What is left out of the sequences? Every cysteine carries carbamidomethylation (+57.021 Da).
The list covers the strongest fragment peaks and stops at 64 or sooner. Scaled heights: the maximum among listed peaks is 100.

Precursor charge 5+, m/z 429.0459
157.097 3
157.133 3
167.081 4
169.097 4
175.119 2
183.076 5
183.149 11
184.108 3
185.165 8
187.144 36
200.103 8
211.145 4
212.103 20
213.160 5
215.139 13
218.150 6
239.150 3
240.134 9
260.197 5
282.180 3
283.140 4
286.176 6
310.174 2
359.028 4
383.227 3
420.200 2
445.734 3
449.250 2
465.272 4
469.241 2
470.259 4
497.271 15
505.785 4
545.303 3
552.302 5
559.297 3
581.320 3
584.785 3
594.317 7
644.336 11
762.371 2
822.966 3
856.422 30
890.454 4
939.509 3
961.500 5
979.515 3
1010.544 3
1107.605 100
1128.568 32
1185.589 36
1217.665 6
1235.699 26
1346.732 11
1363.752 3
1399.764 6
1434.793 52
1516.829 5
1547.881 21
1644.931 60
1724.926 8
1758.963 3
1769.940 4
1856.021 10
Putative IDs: {"TIAPNPIAQKPAAYRPPHAK": "99%"}
PTMs: none
Molecular formula: C98H157N29O25
Error: +1.2 ppm
Intensity explained: 68%
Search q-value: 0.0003
Observed mass: 2140.193 Da
Stretches of unproven order: T1-I2, A13-H18, A19-K20
Peak assignments: 218.15 is y2, 939.51 is y8, 470.26 is y8++, 1010.54 is y9, 505.79 is y9++, 1107.61 is y10, 1235.70 is y11, 1363.75 is y12, 1434.79 is y13, 1547.88 is y14, 1644.93 is y15, 822.97 is y15++, 1758.96 is y16, 1856.02 is y17, 215.14 is b2, 286.18 is b3, 383.23 is b4, 497.27 is b5, 594.32 is b6, 1346.73 is y12-NH3, 1769.94 is b17-NH3, 187.14 is a2, 169.10 is int(AP), 183.15 is int(PI-CO), 184.11 is int(PN-CO), 200.10 is int(AQ), 211.15 is int(PI), 212.10 is int(PN), 240.13 is int(PAA), 282.18 is int(IAP), 283.14 is int(APN), 559.30 is int(PAAYR)

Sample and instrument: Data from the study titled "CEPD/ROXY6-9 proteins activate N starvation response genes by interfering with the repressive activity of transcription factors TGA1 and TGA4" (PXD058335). Species of origin: Arabidopsis thaliana. Experimental condition: strain: Col-0; material: root; treatment: biotin 150 µM, 1 h; extract: streptavidin pull-down of biotinylated proteins. Proteins were proteolysed with trypsin. Acquisition was done on Q Exactive HF. Where isotope peaks gave a fragment's charge, it was converted to its singly charged m/z.